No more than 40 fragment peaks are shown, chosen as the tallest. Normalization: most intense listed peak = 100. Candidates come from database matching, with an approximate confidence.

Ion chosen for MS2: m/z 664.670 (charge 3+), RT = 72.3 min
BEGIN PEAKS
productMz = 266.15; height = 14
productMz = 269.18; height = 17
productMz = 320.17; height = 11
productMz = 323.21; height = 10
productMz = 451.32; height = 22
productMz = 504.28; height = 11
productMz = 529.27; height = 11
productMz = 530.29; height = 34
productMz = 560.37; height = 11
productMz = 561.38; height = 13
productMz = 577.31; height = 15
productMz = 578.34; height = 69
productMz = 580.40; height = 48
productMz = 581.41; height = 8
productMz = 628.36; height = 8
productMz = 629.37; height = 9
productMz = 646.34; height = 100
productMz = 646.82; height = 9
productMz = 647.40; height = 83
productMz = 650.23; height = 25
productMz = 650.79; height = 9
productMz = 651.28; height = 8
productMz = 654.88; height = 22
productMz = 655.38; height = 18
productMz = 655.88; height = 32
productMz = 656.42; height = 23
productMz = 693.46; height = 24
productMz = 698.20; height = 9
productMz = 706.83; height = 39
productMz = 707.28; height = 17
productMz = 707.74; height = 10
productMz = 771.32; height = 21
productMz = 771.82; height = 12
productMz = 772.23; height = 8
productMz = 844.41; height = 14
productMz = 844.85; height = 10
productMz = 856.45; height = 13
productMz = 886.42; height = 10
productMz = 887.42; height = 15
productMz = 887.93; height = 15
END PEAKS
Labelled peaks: 451.32 = y1 +K(+304.21), 580.40 = y2 +E, 693.46 = y3 +I, 856.45 = y4 +Y, 628.36 = y8++, 269.18 = b5++, 504.28 = b10++, 650.23 = b12++ +EY, 706.83 = b13++ +I, 771.32 = b14++ +E, 581.41 = y2 13C
First choice: GHENVEAAQAEYIEK(+304.21), very strong
Modifications: an iTRAQ 8-plex tag on K15 | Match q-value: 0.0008 | Organism: Homo sapiens | Residues the ladder does not order: G1-V5, E6-A7, A8-A10

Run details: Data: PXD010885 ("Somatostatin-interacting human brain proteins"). The sample is from Homo sapiens. Recorded for this sample: material: brain frontal lobe extract; clinical group: non-dementia postmortem; extract: streptavidin affinity capture eluate with biotinylated somatostatin peptide baits; mixed baits: SST28, SST14, SST14Δ7–10 control. The digestion used trypsin. Acquired on Orbitrap Fusion ETD with CID. Fragment m/z values are accurate only to about 0.5.